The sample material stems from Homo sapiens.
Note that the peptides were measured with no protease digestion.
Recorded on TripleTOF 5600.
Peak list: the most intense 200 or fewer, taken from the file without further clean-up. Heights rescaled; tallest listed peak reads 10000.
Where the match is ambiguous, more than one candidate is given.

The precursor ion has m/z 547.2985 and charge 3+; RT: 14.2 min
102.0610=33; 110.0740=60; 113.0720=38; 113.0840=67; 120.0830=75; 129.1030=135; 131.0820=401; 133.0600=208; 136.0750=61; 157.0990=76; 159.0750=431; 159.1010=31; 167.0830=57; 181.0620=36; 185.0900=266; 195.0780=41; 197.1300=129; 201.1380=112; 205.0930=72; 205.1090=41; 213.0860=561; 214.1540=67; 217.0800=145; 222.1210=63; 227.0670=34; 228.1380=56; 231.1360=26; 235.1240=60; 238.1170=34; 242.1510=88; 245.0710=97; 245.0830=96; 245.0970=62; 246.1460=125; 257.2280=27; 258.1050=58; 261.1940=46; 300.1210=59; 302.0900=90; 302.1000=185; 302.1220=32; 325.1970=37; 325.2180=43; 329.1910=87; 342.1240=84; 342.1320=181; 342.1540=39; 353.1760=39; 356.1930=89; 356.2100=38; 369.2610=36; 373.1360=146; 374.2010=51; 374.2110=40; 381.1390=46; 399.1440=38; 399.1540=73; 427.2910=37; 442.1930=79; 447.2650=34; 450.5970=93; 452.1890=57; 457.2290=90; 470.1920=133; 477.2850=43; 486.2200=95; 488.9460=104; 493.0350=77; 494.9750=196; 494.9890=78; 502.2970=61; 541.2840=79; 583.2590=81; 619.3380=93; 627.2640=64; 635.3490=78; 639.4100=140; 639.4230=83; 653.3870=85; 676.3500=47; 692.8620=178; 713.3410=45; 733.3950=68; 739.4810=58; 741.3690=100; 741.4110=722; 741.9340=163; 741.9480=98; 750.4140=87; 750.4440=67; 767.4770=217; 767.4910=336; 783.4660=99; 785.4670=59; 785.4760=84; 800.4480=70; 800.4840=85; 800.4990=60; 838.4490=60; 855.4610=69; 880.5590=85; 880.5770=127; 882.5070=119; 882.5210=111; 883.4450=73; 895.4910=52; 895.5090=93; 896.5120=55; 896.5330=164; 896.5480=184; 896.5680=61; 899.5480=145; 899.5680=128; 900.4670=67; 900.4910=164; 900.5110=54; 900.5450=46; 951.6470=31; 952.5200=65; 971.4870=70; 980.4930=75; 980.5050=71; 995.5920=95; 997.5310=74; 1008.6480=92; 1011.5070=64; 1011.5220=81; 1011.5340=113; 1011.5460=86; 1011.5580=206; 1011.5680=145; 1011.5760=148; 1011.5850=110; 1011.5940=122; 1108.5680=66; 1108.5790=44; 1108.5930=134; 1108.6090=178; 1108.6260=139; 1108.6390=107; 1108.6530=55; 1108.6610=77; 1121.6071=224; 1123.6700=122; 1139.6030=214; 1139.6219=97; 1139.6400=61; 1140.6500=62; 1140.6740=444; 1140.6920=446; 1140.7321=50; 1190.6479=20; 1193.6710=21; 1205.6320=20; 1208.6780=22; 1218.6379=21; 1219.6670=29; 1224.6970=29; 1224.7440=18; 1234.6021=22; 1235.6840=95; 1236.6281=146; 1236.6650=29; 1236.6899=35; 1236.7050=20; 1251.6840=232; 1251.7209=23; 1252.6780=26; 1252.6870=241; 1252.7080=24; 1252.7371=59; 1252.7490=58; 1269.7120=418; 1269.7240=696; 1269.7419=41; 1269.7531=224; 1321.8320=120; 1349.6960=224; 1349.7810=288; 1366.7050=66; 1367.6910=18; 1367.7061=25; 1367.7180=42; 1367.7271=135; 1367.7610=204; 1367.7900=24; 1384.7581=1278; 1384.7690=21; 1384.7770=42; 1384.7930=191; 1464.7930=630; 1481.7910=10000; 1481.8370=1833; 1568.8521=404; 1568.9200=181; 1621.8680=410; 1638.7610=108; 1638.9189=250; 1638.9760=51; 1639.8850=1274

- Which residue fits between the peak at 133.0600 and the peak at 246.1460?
  Gap of 113.0860 observed, consistent with residue mass 113.0841 for leucine or isoleucine (L/I).

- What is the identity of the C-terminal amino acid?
  N, that is, asparagine.

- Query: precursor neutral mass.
  1638.874 Da, the result of (m/z minus 1.00728) times 3.

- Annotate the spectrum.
  131.0820 [a_2], 133.0600 [y_1], 159.0750 [b_2], 213.0860 [int(PD)], 214.1540 [int(QL-CO)], 228.1380 [a_3], 238.1170 [b_3-H2O], 242.1510 [int(QL)], 246.1460 [y_2], 300.1210 [int(SPD)], 302.1000 [int(DEG)], 342.1320 [int(PDE)], 356.1930 [y_3-H2O], 369.2610 [int(LVR)], 373.1360 [int(DEGA)], 374.2010 [y_3], 399.1540 [int(PDEG)], 470.1920 [int(PDEGA)], 502.2970 [y_4], 741.4110 [y_14 2+], 800.4840 [y_7], 882.5210 [y_8-NH3], 899.5480 [y_8], 995.5920 [y_9-NH3], 1123.6700 [y_11-NH3], 1140.6920 [y_11], 1251.7209 [y_12-H2O], 1252.6870 [y_12-NH3], 1269.7240 [y_12], 1367.7271 [y_13-NH3], 1384.7581 [y_13], 1464.7930 [y_14-NH3], 1481.7910 [y_14], 1568.8521 [y_15], 1639.8850 [parent]

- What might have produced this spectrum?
  * ASPDEGALVRAAKQLN | 99%

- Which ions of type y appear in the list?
  y1, y2, y3, y4, y7, y8, y11, y12, y13, y14 and y15.

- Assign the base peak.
  mz=1481.7910; ion=y_14; description=the last 14 residues (PDEGALVRAAKQLN), charge 1+

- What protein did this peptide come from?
  Phospholipid-transporting ATPase IA (ATP8A1, Q9Y2Q0), residues 504 to 519.